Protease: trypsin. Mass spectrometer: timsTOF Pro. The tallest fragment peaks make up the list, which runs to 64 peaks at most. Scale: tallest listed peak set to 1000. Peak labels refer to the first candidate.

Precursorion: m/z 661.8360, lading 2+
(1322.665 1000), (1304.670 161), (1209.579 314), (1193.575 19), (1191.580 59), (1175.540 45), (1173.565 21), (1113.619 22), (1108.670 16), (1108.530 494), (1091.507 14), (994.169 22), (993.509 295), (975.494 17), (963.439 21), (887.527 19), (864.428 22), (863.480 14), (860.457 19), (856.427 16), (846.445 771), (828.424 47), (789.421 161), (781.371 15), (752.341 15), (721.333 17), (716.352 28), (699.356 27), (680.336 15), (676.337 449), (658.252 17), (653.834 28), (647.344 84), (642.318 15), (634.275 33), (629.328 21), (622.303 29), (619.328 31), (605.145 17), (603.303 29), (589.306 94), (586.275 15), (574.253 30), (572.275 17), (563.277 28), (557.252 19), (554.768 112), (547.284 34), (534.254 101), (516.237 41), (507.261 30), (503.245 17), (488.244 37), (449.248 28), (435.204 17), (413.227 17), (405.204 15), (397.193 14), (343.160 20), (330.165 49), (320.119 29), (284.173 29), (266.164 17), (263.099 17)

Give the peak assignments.
DF internal (263.10); y2+ (284.17); b3+ (330.17); y3-H2O+ (413.23); y9-H2O++ (488.24); b5-H2O+ (516.24); b5+ (534.25); y10++ (554.77); y5-NH3+ (572.28); y5+ (589.31); b6-H2O+ (629.33); b6+ (647.34); y6+ (676.34); b7-H2O+ (716.35); y7+ (789.42); y8-H2O+ (828.42); y8+ (846.45); y9-H2O+ (975.49); y9+ (993.51); y10-NH3+ (1091.51); y10+ (1108.53); y11-H2O+ (1191.58); y11+ (1209.58); prec+ (1322.67)

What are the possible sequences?
LTDFGLSTGFHK [99%]

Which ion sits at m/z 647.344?
m/z 647.344 = b6+; the first 6 residues (LTDFGL), charge 1+.

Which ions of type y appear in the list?
y2, y5, y6, y7, y8, y9, y10 and y11.

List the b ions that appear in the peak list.
b3, b5 and b6.

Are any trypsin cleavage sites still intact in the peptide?
None.